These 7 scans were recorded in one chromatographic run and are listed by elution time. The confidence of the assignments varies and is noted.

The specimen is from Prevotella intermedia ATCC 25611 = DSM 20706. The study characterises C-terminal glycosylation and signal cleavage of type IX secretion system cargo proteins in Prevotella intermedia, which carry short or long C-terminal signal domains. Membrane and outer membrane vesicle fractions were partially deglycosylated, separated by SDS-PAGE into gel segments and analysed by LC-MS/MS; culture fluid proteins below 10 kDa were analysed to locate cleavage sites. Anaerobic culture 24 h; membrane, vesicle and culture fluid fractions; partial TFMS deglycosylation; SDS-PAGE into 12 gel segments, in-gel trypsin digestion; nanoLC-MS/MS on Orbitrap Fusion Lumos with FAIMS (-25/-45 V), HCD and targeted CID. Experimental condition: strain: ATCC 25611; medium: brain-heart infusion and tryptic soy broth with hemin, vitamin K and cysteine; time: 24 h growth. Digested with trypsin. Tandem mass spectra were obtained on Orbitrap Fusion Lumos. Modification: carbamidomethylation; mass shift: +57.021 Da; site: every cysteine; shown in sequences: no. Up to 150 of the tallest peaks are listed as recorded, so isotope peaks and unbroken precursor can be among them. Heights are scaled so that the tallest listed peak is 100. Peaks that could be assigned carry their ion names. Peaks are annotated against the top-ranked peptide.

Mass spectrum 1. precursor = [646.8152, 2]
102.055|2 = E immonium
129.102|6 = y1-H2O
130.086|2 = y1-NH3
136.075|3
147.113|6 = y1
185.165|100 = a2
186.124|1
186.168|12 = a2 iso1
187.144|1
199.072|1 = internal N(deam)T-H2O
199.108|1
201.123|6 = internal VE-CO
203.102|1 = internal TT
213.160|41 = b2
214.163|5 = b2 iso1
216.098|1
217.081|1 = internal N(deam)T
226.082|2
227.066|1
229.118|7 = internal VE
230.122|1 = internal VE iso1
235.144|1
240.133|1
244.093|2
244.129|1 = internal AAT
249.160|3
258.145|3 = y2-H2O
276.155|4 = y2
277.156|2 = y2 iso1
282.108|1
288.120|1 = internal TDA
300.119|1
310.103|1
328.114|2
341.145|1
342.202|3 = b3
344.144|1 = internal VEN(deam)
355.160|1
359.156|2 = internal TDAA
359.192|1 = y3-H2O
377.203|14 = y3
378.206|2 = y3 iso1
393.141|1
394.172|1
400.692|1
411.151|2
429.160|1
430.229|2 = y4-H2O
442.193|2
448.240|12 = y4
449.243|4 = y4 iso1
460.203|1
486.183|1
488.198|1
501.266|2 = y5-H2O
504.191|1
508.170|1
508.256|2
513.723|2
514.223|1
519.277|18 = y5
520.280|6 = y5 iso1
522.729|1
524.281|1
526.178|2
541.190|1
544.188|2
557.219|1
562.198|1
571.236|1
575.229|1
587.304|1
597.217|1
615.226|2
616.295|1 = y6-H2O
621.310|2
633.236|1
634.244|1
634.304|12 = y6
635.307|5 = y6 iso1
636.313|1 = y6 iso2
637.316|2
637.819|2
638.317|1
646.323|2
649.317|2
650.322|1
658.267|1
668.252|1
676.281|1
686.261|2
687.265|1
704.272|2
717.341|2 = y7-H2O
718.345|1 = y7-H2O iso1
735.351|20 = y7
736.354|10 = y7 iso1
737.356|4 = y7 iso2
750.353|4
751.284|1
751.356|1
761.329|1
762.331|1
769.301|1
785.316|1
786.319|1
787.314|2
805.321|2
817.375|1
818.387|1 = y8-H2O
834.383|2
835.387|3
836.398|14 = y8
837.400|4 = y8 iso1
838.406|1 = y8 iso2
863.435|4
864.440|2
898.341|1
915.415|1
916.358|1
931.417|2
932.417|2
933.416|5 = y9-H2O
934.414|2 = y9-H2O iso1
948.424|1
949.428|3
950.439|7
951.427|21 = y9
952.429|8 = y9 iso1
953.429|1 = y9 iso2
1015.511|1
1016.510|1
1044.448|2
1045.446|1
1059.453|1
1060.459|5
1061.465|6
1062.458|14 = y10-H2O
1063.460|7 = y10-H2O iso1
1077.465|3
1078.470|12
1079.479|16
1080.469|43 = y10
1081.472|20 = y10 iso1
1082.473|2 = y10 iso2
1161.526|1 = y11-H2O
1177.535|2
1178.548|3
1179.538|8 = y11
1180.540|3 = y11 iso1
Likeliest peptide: IVEN(deam)TTDAATEK
Match confidence: 99%
Precursor mass error: +1.2 ppm
Intensity explained: 73%
Bond coverage: 11 of 11
Measured neutral mass: 1291.616 Da

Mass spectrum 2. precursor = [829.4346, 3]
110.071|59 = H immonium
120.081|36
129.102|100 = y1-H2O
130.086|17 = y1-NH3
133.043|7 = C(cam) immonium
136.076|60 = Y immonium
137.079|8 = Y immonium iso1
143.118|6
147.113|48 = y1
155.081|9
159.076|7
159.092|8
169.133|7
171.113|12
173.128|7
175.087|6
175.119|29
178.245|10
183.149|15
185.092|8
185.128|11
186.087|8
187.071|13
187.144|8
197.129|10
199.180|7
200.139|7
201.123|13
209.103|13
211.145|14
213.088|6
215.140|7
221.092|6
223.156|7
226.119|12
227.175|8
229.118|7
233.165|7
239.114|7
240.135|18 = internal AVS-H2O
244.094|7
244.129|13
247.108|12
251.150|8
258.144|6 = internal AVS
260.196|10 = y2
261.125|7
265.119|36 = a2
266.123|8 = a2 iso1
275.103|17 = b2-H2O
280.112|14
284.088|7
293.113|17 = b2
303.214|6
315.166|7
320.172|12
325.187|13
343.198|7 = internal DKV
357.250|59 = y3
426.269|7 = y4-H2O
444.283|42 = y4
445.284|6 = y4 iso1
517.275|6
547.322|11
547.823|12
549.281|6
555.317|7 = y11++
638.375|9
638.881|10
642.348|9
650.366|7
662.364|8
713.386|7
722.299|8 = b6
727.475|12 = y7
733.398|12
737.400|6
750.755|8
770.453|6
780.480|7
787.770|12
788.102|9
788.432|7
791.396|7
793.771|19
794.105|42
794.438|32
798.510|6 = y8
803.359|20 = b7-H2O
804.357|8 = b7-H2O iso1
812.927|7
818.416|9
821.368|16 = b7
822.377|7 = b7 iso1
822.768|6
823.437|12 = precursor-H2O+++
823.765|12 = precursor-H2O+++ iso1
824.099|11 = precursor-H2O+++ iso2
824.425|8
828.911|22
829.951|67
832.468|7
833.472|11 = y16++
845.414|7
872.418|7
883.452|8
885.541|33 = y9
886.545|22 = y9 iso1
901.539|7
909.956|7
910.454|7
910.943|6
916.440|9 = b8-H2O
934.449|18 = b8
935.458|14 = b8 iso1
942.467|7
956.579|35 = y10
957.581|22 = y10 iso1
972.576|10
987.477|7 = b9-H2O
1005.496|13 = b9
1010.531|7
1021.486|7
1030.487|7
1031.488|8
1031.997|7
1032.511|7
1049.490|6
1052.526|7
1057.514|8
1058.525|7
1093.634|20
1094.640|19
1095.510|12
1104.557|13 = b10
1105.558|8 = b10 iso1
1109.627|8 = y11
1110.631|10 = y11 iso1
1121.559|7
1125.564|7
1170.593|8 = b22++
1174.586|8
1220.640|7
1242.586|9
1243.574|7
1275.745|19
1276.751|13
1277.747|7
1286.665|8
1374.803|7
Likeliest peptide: EYGEDKVIAVCIH(ox)ASALAVSPLK
Match confidence: 65%
Measured neutral mass: 2485.282 Da

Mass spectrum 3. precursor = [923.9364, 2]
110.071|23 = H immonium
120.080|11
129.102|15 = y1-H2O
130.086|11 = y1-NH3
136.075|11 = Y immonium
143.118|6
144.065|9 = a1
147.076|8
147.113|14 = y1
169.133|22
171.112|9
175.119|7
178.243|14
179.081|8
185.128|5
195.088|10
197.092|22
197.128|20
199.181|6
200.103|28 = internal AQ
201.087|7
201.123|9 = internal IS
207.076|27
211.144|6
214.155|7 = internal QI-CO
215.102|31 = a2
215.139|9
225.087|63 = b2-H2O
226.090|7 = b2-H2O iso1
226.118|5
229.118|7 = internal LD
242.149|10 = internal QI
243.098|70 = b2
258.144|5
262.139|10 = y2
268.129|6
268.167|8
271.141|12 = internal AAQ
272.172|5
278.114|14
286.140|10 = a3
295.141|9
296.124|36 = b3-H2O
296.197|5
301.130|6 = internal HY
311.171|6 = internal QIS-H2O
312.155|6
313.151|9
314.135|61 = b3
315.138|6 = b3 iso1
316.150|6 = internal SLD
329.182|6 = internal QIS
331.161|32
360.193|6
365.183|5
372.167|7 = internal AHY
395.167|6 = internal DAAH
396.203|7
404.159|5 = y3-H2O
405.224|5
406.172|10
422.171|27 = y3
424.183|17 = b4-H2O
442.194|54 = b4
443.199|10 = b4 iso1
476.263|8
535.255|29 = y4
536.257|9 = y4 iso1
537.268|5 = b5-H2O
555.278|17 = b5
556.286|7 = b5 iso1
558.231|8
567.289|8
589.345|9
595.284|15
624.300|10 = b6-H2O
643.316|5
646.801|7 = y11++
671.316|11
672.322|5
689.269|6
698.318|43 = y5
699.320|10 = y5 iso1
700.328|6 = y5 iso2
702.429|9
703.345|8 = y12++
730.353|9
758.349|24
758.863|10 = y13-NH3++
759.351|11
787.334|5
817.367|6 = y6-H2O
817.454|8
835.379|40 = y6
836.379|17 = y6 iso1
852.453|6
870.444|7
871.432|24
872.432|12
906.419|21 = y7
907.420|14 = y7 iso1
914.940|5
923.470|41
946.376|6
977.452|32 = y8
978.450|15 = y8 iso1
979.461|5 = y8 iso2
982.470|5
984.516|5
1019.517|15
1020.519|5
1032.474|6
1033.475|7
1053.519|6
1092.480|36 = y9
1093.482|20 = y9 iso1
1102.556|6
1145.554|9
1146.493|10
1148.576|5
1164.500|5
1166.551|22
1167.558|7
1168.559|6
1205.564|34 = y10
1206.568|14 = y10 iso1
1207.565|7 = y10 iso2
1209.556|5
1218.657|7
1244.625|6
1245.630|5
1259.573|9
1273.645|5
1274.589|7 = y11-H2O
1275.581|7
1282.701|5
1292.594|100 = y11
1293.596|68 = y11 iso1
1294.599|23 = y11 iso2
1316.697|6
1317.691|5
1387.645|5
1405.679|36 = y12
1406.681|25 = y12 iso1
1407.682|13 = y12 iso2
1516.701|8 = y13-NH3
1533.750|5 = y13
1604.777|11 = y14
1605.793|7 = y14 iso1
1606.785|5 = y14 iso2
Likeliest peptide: (ac)-EAAQISLDAAHYLCDK
Match confidence: 85%
Precursor mass error: +0.8 ppm
Intensity explained: 64%
Bond coverage: 14 of 15
Measured neutral mass: 1845.858 Da

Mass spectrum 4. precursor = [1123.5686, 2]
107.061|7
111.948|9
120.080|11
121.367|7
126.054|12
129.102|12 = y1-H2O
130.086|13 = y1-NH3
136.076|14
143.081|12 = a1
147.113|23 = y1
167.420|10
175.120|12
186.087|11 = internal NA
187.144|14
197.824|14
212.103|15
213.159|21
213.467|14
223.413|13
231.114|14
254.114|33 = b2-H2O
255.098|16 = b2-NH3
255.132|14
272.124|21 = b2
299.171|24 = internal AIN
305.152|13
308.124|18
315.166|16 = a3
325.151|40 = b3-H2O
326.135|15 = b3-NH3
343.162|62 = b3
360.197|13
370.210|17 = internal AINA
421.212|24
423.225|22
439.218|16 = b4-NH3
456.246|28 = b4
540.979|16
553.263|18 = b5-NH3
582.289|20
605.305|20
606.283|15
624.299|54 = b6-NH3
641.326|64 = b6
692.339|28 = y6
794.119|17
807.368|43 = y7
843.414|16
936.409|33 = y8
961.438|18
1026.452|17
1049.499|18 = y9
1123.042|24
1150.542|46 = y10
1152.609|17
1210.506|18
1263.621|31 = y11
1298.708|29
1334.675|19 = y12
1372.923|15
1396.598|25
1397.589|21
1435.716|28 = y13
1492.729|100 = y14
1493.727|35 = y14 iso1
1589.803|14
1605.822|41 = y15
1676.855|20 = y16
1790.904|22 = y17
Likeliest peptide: (ac)-QTAINAIGTALTIEDCTVNAK
Match confidence: 45%
Measured neutral mass: 2245.123 Da

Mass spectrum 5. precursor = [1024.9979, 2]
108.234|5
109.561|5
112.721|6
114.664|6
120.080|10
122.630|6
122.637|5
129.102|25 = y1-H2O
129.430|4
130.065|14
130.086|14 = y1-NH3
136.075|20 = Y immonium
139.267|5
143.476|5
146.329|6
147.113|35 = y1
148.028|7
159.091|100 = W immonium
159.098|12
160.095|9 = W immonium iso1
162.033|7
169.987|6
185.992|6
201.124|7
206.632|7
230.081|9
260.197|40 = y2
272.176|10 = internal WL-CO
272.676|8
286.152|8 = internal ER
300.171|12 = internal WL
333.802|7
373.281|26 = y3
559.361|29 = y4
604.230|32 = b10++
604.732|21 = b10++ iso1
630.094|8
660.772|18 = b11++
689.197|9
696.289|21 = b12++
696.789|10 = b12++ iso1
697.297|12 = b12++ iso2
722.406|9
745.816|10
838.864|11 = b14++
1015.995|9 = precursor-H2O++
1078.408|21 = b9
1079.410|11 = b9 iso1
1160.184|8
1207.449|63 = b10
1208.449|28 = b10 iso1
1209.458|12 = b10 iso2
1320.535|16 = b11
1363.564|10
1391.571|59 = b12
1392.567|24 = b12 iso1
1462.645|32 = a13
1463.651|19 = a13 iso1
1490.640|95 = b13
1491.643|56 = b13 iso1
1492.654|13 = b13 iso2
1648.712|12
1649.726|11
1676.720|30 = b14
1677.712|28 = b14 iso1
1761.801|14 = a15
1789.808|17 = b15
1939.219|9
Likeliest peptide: (ac)-YGNDDERADEIAVWLLK
Match confidence: 25%
Measured neutral mass: 2047.981 Da

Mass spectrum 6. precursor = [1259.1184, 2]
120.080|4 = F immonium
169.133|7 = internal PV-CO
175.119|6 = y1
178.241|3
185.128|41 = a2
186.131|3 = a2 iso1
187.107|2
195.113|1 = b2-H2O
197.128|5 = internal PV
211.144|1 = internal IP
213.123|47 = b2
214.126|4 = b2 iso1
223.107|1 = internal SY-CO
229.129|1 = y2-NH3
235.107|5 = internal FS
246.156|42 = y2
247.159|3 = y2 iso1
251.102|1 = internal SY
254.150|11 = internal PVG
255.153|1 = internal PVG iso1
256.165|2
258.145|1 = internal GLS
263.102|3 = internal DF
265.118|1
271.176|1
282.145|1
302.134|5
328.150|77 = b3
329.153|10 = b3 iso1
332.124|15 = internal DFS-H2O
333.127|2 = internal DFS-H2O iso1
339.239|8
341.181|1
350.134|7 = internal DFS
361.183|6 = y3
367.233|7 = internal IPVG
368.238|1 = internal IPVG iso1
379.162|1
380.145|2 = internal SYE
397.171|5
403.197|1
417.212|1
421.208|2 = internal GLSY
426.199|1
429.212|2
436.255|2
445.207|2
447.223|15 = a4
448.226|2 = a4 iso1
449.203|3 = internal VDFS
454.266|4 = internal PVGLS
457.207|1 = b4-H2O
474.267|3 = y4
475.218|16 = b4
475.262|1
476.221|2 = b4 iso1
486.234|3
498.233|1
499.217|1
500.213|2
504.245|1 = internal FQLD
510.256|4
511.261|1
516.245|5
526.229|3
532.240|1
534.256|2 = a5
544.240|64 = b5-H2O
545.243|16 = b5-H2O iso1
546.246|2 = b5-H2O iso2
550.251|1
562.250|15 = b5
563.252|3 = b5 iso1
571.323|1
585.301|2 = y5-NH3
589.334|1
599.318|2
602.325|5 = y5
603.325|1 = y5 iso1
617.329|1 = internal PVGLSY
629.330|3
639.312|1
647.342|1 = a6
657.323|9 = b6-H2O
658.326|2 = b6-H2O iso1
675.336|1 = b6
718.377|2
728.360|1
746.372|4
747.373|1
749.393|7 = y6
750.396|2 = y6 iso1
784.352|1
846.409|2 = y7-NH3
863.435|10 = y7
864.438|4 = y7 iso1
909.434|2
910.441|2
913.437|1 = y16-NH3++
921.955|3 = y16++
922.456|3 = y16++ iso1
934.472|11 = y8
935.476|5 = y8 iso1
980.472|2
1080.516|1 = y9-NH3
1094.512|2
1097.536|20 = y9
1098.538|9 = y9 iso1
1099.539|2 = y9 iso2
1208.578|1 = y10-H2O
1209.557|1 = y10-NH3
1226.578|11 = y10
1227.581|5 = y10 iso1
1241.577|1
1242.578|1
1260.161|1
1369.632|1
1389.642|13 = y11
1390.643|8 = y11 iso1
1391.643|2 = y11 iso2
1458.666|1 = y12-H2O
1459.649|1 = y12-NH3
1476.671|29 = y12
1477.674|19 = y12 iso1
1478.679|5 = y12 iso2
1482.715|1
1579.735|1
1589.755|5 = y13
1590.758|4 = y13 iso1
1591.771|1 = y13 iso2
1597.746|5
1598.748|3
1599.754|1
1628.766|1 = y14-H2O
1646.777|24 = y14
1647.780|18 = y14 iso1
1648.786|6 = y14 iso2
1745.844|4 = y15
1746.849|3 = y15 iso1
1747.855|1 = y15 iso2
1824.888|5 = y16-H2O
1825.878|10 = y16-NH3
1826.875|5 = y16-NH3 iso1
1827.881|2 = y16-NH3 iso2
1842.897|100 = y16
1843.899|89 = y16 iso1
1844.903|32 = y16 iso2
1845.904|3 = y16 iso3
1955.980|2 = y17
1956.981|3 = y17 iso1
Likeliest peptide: (+26)-SVDFSIPVGLSYEYANFQLDAR
Match confidence: 90%
Precursor mass error: -0.0 ppm
Intensity explained: 90%
Bond coverage: 20 of 21
Measured neutral mass: 2516.222 Da

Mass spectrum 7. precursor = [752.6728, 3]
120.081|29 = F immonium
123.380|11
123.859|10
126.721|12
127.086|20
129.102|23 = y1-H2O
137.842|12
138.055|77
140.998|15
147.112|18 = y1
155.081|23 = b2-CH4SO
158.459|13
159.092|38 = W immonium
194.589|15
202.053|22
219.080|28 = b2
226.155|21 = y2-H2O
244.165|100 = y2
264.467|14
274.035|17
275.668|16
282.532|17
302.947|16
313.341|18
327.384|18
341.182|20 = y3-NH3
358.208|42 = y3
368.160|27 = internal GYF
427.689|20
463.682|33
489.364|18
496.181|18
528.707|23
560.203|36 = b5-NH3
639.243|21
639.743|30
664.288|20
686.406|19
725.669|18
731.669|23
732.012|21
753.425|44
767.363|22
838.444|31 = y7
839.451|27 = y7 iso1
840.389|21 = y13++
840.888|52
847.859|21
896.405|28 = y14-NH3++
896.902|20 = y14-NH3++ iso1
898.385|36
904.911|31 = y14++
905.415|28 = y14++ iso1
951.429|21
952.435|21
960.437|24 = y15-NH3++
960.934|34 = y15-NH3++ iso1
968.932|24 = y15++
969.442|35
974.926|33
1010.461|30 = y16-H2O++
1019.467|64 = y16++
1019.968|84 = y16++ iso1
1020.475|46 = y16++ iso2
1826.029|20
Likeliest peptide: AM(ox)TQEFIDEWLGYFINPK and a potassium ion in place of a proton (+37.956 Da), position not fixed by the fragments
Match confidence: 40%
Measured neutral mass: 2254.997 Da